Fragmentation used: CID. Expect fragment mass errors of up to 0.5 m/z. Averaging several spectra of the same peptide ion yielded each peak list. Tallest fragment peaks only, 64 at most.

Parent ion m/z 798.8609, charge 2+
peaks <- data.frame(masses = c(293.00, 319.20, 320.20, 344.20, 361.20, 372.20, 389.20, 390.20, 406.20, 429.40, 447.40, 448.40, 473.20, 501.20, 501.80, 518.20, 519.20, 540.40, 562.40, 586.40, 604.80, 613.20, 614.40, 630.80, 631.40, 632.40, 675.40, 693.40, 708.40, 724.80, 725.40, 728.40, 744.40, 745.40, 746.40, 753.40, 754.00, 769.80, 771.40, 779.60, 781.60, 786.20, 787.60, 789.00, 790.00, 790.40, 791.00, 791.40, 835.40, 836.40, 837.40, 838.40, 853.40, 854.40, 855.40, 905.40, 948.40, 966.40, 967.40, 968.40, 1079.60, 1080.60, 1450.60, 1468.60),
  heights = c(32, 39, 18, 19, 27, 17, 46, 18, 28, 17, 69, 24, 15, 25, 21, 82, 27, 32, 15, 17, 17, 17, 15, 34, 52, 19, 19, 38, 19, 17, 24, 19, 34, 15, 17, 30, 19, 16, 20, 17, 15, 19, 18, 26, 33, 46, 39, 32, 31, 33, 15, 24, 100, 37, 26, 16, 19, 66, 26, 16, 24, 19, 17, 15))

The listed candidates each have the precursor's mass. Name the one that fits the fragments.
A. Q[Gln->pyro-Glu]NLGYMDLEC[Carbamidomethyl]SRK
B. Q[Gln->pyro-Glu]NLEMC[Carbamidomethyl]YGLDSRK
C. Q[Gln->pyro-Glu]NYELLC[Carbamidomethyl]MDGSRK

Chosen: C (Q[Gln->pyro-Glu]NYELLC[Carbamidomethyl]MDGSRK). The b and y ions that match come to 3 for A, 5 for B and 15 for C.

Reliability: 99%
Ion assignments: {"a3": 361.20, "b3-NH3": 372.20, "b3": 389.20, "y4": 447.40, "y4 iso1": 448.40, "b4-NH3": 501.20, "b4": 518.20, "b4 iso1": 519.20, "y9++": 540.40, "y5": 562.40, "y10++": 604.80, "b5": 631.40, "b5 iso1": 632.40, "y6-H2O": 675.40, "y6": 693.40, "b6": 744.40, "b6 iso1": 745.40, "precursor-H2O++": 790.00, "y7-NH3": 836.40, "y7-NH3 iso1": 837.40, "y7": 853.40, "y7 iso1": 854.40, "y8": 966.40, "y8 iso1": 967.40, "y9": 1079.60, "y9 iso1": 1080.60, "b12": 1450.60}